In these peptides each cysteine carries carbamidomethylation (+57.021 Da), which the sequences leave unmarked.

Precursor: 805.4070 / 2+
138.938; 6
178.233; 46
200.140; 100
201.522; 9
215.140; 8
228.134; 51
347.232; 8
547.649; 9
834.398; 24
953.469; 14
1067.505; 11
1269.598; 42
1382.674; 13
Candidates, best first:
* NILTTNTW[+15.9949]SSELSK (prob. 35%)
Neutral mass: 1608.799 Da
Marked peaks: 200.140 = a2; 215.140 = int LT; 228.134 = b2; 347.232 = y3; 834.398 = y7-H2O; 953.469 = y8; 1067.505 = y9; 1269.598 = y11; 1382.674 = y12

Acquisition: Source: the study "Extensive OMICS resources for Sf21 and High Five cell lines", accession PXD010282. Species listed for the study: Spodoptera frugiperda and Trichoplusia ni. Sample details: strain: High Five; material: cells; extract: tryptic peptides, high pH reversed-phase prefractionated; method: MaxQuant Andromeda peak list, HCD FTMS. Enzyme: trypsin. Multiply charged fragments may be listed at their singly charged m/z, since the data were charge-deconvoluted.